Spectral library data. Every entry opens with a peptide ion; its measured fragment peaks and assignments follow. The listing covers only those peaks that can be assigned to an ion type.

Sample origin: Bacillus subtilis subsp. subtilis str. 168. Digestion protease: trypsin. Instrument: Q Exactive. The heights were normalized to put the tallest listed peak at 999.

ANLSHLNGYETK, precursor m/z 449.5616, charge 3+
102.06;39 = imm. E | 110.07;548 = imm. H | 129.10;659 = y(1)-H2O+
136.08;999 = imm. Y | 169.06;249 = b(2)-NH3+ | 186.09;374 = b(2)+
230.15;93 = y(2)-H2O+ | 248.16;450 = y(2)+ | 299.17;67 = b(3)+
320.17;51 = internal LSH-H2O | 338.18;168 = internal LSH | 350.14;105 = internal GYE
359.20;150 = y(3)-H2O+ | 377.21;46 = y(3)+ | 481.24;163 = y(8)++
524.76;152 = y(9)++ | 540.27;37 = y(4)+ | 597.29;82 = y(5)+
711.34;163 = y(6)+ | 824.43;166 = y(7)+
Assignment confidence: firm, 99%

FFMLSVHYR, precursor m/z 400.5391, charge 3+
104.05;58 = imm. M | 110.07;48 = imm. H | 120.08;999 = imm. F
136.08;45 = imm. Y | 158.09;17 = y(1)-NH3+ | 175.12;46 = y(1)+
201.12;18 = internal LS | 217.14;136 = internal ML-CO | 238.13;27 = y(3)++
245.13;32 = internal ML | 251.12;94 = internal FM-CO | 267.15;99 = a(2)+
279.12;30 = internal FM | 295.15;11 = b(2)+ | 331.18;21 = y(5)++
338.18;33 = y(2)+ | 387.72;25 = y(6)++ | 475.24;63 = y(3)+
574.32;37 = y(4)+ | 661.35;194 = y(5)+ | 774.43;120 = y(6)+
Assignment confidence: firm, 99%

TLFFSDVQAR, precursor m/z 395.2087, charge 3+
120.08;999 = imm. F | 158.09;133 = y(1)-NH3+ | 175.12;633 = y(1)+
187.14;884 = a(2)+ | 215.14;512 = b(2)+ | 246.16;377 = y(2)+
357.19;159 = y(3)-NH3+ | 362.21;171 = b(3)+ | 374.22;795 = y(3)+
473.28;153 = y(4)+ | 675.34;168 = y(6)+
Assignment confidence: firm, 99%